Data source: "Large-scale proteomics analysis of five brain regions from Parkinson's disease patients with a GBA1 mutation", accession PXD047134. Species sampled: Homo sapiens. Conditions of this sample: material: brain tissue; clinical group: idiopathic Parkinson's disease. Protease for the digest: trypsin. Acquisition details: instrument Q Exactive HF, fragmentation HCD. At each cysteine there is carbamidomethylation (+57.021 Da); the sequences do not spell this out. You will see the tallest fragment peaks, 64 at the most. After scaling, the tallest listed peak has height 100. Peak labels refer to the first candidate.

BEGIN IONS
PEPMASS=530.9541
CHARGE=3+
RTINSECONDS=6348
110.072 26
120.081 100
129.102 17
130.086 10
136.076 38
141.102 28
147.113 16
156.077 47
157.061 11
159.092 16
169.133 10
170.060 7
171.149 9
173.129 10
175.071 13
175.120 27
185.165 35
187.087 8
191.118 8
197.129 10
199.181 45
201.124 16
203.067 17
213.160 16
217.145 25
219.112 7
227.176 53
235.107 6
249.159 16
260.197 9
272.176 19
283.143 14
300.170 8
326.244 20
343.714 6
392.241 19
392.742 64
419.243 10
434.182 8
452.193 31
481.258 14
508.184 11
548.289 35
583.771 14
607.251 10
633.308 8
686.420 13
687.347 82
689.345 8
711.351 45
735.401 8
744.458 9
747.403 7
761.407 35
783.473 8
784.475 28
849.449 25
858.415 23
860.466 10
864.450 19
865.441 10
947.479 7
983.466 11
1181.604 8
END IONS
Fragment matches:
y12^2	583.771
y13^2	633.308
b2	227.176
b3	326.244
b7	686.420
b8	783.473
a2	199.181
imm. Y	136.076
Candidate sequences: {"LLVVSSSPYLGDGRGA": "30%", "other": "70%"}
Observed mass: 1589.840 Da